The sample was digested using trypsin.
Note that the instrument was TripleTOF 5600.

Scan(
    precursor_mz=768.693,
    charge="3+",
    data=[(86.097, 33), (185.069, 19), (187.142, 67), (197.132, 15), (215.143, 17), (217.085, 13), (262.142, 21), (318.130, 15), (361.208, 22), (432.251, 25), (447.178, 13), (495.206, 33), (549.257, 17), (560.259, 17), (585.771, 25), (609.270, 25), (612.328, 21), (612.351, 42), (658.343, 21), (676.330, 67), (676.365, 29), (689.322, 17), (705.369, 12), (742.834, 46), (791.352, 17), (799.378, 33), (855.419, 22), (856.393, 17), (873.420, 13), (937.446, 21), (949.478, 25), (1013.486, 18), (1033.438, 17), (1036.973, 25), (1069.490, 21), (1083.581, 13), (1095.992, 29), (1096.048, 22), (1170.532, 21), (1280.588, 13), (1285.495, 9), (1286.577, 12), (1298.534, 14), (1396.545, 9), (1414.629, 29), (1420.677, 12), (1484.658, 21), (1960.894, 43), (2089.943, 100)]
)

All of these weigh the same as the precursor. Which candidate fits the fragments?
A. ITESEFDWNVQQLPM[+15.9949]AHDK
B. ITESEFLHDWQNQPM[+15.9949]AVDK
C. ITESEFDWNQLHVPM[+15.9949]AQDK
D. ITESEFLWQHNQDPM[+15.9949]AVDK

ITESEFLWQHNQDPM[+15.9949]AVDK, listed as D.

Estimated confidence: almost certain
Identified fragments: y17 (2089.943), a2 (187.142), y6 (676.330), y12^2+ (742.834), y16 (1960.894), imm. L/I (86.097), y13^2+ (799.378), y18^2+ (1095.992), y17-NH3^2+ (1036.973), y4 (432.251), y10^2+ (585.771), y3 (361.208), y8-CH4SO (855.419), y10 (1170.532), y2 (262.142), y15^2+ (937.446), y12 (1484.658), y7 (791.352), b2 (215.143), b5 (560.259), b6-H2O (689.322), b2-H2O (197.132), internal TES (318.130), y11-H2O (1280.588), internal ES (217.085), internal TESE (447.178)